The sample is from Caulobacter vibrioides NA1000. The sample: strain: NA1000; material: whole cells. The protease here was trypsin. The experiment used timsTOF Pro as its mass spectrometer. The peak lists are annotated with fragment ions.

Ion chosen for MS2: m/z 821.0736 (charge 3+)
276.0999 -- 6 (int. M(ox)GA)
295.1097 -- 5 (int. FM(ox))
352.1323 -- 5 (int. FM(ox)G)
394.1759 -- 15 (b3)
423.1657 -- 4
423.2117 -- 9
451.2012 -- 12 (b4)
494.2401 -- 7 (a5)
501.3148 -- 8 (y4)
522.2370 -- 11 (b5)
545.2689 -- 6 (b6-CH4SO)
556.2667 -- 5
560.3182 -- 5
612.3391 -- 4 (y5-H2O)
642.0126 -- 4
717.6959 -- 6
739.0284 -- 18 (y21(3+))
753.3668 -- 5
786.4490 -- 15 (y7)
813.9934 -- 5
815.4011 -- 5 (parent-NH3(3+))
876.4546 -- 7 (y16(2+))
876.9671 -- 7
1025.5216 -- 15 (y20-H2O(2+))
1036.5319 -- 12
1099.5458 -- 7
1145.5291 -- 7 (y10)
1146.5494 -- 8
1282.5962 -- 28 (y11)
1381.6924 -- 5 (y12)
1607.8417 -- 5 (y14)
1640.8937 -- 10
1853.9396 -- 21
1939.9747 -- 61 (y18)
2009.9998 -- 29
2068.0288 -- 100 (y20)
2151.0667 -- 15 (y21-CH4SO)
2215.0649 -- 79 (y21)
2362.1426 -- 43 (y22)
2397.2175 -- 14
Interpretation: VFM(ox)GASTGSLLVHDDEGVENVLR, 0.99
Mods: oxidation on M3 | Mass error: +1.4 ppm | Observed mass: 2460.199 Da